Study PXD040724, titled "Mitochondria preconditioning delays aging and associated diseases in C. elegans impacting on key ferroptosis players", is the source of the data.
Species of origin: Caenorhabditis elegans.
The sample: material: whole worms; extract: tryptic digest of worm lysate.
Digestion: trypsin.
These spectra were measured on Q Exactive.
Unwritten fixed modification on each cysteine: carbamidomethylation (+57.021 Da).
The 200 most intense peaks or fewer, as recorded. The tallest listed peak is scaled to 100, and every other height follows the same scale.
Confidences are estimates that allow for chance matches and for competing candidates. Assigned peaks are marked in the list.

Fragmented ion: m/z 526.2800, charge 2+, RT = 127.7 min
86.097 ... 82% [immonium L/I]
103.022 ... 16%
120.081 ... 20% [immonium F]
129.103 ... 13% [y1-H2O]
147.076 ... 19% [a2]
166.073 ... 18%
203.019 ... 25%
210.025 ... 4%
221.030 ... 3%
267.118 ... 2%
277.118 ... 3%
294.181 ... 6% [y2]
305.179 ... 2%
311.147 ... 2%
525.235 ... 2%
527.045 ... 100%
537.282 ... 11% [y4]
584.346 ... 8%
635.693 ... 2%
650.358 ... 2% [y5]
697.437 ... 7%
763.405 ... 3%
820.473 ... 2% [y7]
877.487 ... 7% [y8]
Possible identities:
- SSGGLLGWFK (prob. 99%)
Molecular formula: C50H74N12O13
Calculated monoisotopic mass: 1050.5498 Da
Taxon: Caenorhabditis elegans